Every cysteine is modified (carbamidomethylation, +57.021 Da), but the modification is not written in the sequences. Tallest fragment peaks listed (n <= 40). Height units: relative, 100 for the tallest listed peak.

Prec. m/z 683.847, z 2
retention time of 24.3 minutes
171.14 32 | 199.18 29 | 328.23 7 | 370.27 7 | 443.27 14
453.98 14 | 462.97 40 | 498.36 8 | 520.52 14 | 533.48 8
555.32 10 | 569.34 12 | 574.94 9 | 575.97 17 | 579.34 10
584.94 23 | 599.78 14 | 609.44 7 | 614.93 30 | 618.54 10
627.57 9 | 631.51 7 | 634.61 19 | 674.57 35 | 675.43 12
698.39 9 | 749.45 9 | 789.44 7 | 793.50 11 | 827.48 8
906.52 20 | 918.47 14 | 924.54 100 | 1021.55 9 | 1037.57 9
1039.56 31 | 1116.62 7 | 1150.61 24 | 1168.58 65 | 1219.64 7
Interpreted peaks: 171.14: a2, 199.18: b2, 328.23: b3, 370.27: y3, 443.27: b4, 453.98: y8-H2O 2+, 462.97: y8 2+, 498.36: y4, 520.52: y9 2+, 569.34: y5, 575.97: y10-H2O 2+, 584.94: y10 2+, 609.44: b11-H2O 2+, 618.54: b11 2+, 634.61: y11 2+, 674.57: precursor-H2O 2+, 698.39: y6, 827.48: y7, 906.52: y8-H2O, 924.54: y8, 1021.55: y9-H2O, 1039.56: y9, 1116.62: b10-H2O, 1150.61: y10-H2O, 1168.58: y10
Candidate peptides:
#1 VVEDPEEAKHTI, probability 0.99
Share of listed intensity explained: 77% | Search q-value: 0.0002 | Precursor neutral mass: 1365.679 Da | Order taken from the database: H10-T11

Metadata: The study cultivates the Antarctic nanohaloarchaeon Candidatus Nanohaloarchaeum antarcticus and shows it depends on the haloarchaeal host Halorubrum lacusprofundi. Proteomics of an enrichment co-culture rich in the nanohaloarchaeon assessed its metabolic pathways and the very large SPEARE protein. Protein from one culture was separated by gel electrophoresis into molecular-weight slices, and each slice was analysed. Conditions of this sample: run type: fraction series; organism: Candidatus Nanohaloarchaeum antarcticus with Halorubrum lacusprofundi (enrichment co-culture); material: cells (whole cell protein extract); extract: SDS-PAGE gel slice, in-gel trypsin digest; fraction: gel slice 52-95 kDa. Protein digestion was performed with trypsin. What were the spectra measured on? Orbitrap Fusion Lumos. MS2 resolution: low (0.5 m/z tolerance).